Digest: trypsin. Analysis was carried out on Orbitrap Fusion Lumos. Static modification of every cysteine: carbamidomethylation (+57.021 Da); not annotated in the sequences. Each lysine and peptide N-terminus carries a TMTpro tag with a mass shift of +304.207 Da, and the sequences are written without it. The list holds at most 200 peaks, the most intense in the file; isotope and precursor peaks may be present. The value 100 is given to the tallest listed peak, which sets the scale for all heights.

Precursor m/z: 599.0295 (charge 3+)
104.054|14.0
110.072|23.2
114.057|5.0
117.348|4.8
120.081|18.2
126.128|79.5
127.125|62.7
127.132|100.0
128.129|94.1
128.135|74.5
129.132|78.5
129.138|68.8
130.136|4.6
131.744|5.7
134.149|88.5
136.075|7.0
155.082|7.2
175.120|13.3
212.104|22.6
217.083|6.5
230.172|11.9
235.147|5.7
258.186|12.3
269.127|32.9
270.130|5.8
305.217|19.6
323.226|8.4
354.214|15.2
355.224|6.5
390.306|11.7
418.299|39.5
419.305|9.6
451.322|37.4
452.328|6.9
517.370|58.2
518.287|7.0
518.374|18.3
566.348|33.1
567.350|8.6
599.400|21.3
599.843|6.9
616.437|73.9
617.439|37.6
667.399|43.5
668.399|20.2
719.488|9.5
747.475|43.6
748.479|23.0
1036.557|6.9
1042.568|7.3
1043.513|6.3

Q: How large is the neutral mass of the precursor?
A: 1794.067 Da, i.e. (m/z − 1.00728) × 3.

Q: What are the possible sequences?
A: IVVMPGGGITDK
Est. probability: 0.99

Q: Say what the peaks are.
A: y1 (451.322); y2 (566.348); y3 (667.399); b1 (418.299); b2 (517.370); b3 (616.437); b4 (747.475); a1 (390.306); a4 (719.488); internal PG (155.082); internal PGG (212.104); internal TD (217.083); internal PGGG (269.127); immonium M (104.054); cleaved tag (305.217); reporter (126.128); reporter (127.125); reporter (127.132); reporter (128.129); reporter (128.135); reporter (129.132); reporter (129.138); reporter (130.136); reporter (134.149); internal PGGG isotope (270.130); b1 isotope (419.305); y1 isotope (452.328); b2 isotope (518.374); y2 isotope (567.350); b3 isotope (617.439); y3 isotope (668.399); b4 isotope (748.479)

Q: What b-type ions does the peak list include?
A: b1, b2, b3 and b4.

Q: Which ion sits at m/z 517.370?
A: The peak at m/z 517.370 is assigned to b2, which represents the first 2 residues (IV), charge 1+.

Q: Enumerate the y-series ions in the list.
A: y1, y2 and y3.

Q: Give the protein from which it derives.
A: Copper homeostasis protein cutC homolog (Cutc, Q9D8X1), residues 195 to 206.